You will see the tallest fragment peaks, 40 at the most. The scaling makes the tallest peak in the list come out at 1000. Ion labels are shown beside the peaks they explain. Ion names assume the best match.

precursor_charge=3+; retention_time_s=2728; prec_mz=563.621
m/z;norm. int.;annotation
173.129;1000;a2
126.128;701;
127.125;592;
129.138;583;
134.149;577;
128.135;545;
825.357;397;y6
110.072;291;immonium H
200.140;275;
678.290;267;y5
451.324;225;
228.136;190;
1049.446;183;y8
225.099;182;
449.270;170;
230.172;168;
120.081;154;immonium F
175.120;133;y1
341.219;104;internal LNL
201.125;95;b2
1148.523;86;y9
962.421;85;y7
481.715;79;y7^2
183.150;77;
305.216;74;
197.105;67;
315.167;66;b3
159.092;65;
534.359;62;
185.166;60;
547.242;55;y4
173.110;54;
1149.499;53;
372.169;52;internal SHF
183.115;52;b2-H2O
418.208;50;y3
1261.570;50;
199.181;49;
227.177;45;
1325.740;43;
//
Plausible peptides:
  SLNLLVSHFMENER (confident, 99%)
Molecular formula: C73H117N21O23S
Monoisotopic mass: 1687.8352 Da
Intensity explained: 39%
Bond coverage: 10 of 13
Organism: Mus musculus
Order taken from the database: S1-L2, N12-E13

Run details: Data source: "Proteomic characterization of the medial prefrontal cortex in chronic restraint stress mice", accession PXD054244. The sample derives from Mus musculus. The proteins underwent trypsin digestion. MS instrument: Orbitrap Fusion Lumos.